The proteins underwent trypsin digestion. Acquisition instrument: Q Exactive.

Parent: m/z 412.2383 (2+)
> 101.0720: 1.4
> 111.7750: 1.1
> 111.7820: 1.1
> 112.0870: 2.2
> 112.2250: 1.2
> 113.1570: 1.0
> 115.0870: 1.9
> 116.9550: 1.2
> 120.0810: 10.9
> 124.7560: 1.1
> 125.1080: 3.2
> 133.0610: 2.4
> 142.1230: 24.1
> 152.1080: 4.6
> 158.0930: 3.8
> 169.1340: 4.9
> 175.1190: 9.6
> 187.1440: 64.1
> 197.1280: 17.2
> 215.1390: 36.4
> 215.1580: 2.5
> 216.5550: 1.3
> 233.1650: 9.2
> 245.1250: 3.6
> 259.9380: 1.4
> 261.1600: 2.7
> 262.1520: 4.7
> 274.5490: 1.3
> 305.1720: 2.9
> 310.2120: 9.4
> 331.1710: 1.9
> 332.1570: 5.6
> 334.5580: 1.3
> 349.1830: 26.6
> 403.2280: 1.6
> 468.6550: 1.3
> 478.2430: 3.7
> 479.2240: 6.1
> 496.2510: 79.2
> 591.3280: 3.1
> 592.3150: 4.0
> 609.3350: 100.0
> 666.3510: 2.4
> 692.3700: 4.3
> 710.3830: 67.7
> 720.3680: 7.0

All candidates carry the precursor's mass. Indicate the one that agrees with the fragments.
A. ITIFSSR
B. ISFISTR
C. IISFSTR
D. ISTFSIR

The answer is A, ITIFSSR. Matched fragment ions of the b and y series: 8 for A, 2 for B, 2 for C and 2 for D.

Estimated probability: 99%
Ion assignments: {"y(5)": 609.3350, "y(4)": 496.2510, "y(6)": 710.3830, "a(2)": 187.1440, "b(2)": 215.1390, "y(3)": 349.1830, "b(2)-H2O": 197.1280, "immonium F": 120.0810, "y(1)": 175.1190, "b(3)-H2O": 310.2120, "int IF-CO": 233.1650, "y(4)-NH3": 479.2240, "y(3)-NH3": 332.1570, "y(2)": 262.1520, "y(6)-H2O": 692.3700, "y(5)-NH3": 592.3150, "y(1)-NH3": 158.0930, "y(4)-H2O": 478.2430, "y(2)-NH3": 245.1250, "y(5)-H2O": 591.3280, "y(5)²⁺": 305.1720, "int IF": 261.1600, "immonium R-NH3": 112.0870, "y(3)-H2O": 331.1710, "precursor-H2O²⁺": 403.2280}